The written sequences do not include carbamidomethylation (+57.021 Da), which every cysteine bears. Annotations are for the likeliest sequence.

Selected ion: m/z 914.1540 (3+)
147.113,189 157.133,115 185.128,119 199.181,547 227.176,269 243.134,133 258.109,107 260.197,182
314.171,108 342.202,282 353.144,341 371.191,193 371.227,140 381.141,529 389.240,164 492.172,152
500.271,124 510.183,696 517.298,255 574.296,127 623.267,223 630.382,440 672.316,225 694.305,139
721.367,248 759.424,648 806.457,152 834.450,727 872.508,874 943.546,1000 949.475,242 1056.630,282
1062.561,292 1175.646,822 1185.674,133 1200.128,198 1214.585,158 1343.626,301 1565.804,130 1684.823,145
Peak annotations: 147.113 [y1] | 157.133 [LA-CO internal] | 185.128 [LA internal] | 199.181 [a2] | 227.176 [b2] | 243.134 [EL internal] | 258.109 [QE internal] | 260.197 [y2] | 314.171 [ELA internal] | 342.202 [b3] | 371.191 [EIQ internal] | 371.227 [y3-H2O] | 381.141 [PN[Ammonia-loss]GE internal] | 389.240 [y3] | 500.271 [y4-NH3] | 510.183 [PN[Ammonia-loss]GEE internal] | 517.298 [y4] | 574.296 [PPLHE internal] | 623.267 [PN[Ammonia-loss]GEEL internal] | 630.382 [y5] | 721.367 [PPLHEF internal] | 759.424 [y6] | 872.508 [y7] | 943.546 [y8] | 1056.630 [y9] | 1062.561 [b9] | 1175.646 [b10] | 1185.674 [y10] | 1200.128 [y21++] | 1565.804 [y14] | 1684.823 [b15]
Call: LLDPPLHEFLPN[Ammonia-loss]GEELALEIQELK
Probability: 70%
Neutral mass: 2739.440 Da

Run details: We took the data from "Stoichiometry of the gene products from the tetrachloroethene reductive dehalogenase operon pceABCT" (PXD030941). The analysed material came from Dehalobacter restrictus. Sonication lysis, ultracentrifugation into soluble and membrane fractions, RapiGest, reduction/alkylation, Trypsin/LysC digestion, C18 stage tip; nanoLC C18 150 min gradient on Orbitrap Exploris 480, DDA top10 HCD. Cleavage enzyme: trypsin. Fragmentation by HCD; spectra measured on Orbitrap Exploris 480.